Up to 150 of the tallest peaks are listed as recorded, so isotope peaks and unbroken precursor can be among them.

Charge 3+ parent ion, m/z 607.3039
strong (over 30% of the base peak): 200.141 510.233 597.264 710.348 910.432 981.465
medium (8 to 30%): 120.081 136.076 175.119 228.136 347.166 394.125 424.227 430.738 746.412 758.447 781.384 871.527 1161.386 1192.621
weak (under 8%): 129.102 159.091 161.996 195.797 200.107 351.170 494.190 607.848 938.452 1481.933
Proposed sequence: NLAGWSPLAEAISYGDR (0.99)
Molecular formula: C81H122N22O26
Precursor mass error: -0.1 ppm
Intensity explained: 72%
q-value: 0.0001
From protein: Ankyrin repeat domain-containing protein 13C (LOC113507688, A0A7E5X1R4)
Location: 73-89
Protein's organism: Trichoplusia ni
Measured neutral mass: 1818.890 Da
Stretches of unproven order: N1-L2, A3-L8, G15-D16
Assignments:
ion	m/z
imm(Y)	136.076
imm(W)	159.091
y1	175.119
a2	200.141
b2	228.136
y3	347.166
y4	510.233
y5	597.264
y6	710.348
y7	781.384
y8	910.432
y9	981.465

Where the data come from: The study covers Spodoptera frugiperda and Trichoplusia ni. Conditions of this sample: strain: High Five; material: cells; extract: tryptic peptides, high pH reversed-phase prefractionated; method: MaxQuant Andromeda peak list, HCD FTMS. The proteins underwent trypsin digestion. Multiply charged fragments may be listed at their singly charged m/z, since the data were charge-deconvoluted.